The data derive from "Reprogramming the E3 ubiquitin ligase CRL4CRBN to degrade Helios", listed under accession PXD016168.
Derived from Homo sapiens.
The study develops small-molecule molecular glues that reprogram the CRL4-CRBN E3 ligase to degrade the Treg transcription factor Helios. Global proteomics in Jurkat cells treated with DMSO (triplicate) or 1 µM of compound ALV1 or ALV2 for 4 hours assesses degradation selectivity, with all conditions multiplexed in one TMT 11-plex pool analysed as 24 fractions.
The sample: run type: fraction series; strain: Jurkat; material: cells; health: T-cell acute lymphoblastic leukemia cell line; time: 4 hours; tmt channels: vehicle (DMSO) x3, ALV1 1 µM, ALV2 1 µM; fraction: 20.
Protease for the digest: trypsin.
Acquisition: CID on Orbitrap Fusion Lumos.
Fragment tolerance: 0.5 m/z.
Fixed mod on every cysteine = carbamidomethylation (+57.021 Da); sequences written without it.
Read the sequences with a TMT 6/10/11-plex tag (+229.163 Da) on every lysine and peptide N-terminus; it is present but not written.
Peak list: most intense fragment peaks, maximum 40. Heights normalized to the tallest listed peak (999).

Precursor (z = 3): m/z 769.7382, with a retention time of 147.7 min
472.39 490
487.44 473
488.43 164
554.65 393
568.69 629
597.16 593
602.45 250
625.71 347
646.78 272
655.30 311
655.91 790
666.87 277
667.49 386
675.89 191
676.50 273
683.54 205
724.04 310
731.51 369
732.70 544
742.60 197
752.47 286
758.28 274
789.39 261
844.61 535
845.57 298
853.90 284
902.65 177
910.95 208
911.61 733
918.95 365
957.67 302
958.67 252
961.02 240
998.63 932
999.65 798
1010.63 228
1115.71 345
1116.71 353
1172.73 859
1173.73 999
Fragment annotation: 487.44 y5; 602.45 y6; 731.51 y7; 844.61 y8; 957.67 y9; 1115.71 y11; 1172.73 y12; 655.30 y13 2+; 918.95 y18 2+; 472.39 b2; 683.54 b4; 998.63 b7; 568.69 b8 2+; 597.16 b9 2+; 625.71 b10 2+; 675.89 b11 2+; 732.70 b12 2+; 789.39 b13 2+; 853.90 b14 2+; 910.95 b15 2+; 752.47 b5-H2O; 666.87 b11-H2O 2+; 742.60 a5; 488.43 y5 isotope; 845.57 y8 isotope
Top hit: LEPNSPMHGGTLLEDVVGGR (0.99)
PTMs: only the fixed ones | Elemental formula: C96[13C]4H164N27[15N]O32S | Calculated monoisotopic mass: 2306.1892 Da | Error: +1.6 ppm | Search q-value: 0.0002 | Protein: HAUS augmin-like complex subunit 6 (HAUS6, Q7Z4H7) | Position in protein: 801-820 | Organism: Homo sapiens